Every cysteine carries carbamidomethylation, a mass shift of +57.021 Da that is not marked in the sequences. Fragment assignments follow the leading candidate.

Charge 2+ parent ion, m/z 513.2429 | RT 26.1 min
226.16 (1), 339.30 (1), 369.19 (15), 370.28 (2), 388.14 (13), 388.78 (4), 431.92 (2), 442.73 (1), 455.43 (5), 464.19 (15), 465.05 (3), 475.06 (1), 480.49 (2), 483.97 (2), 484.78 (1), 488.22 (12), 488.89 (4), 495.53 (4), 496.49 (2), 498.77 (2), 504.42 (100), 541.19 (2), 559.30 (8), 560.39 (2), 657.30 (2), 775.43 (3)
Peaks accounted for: 369.19 is y3 | 370.28 is y3 isotope | 388.14 is y6++ | 464.19 is parent-H3PO4++ | 504.42 is parent-H2O++ | 559.30 is b5-H3PO4 | 560.39 is b5-H3PO4 isotope | 657.30 is b5 | 775.43 is y6
Call: YSPKT(+79.97)PPR, strong, 95%
Monoisotopic mass: 1024.4743 Da; Precursor error: -3.0 ppm; Matched intensity: 76%; Protein match: E3 SUMO-protein ligase RanBP2 (Ranbp2, Q9ERU9); Organism: Mus musculus

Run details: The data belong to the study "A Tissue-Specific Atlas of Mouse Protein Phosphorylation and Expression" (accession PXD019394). Derived from Mus musculus. Experimental condition: run type: fraction series; material: testis; extract: phosphopeptides, SCX-IMAC enrichment; fraction: 10. Cleavage enzyme: trypsin. Acquisition: CID on LTQ Orbitrap. Fragments were measured at unit resolution, so match them within 0.5 m/z.